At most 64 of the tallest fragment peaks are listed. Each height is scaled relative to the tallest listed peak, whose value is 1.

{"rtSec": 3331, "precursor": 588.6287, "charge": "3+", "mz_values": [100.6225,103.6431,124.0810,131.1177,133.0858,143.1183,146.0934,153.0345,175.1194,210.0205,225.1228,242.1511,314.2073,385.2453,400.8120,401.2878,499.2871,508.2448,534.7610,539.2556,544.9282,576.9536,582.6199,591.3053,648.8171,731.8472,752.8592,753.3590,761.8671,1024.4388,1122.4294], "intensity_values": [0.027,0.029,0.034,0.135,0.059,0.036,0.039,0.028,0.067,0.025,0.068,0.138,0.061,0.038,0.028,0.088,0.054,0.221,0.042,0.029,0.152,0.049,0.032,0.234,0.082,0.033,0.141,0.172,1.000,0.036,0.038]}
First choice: IQPEDIGQMVVDLIR plus a calcium ion in place of two protons (+37.947 Da), site not determined
Probability: 0.40
Other candidates: none of these (0.60)
Precursor neutral mass: 1762.864 Da
Labelled peaks:
761.8671  y13++
591.3053  y10++
508.2448  y13+++
753.3590  y13-NH3++
752.8592  y13-H2O++
242.1511  b2
401.2878  y3
648.8171  y11++
225.1228  b2-NH3
175.1194  y1
534.7610  y9++
582.6199  p-H2O+++

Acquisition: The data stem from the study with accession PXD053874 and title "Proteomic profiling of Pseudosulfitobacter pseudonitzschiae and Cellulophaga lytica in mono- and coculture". The study's record names Cellulophaga lytica and Pseudosulfitobacter pseudonitzschiae. The study examines how coculture on agar affects the proteomes of the marine bacteria Pseudosulfitobacter pseudonitzschiae SW and Cellulophaga lytica PlyA2, which interact through microbial hitchhiking. Monocultures of each strain and cocultures were grown on rich marine agar, with four biological replicate plates per condition, and analysed by label-free shotgun proteomics. The sample: material: cells from agar colonies; medium: RMAR agar (1.2% agar). Protease for the digest: trypsin. The mass spectrometer used was Orbitrap Exploris 480, with HCD as the fragmentation method.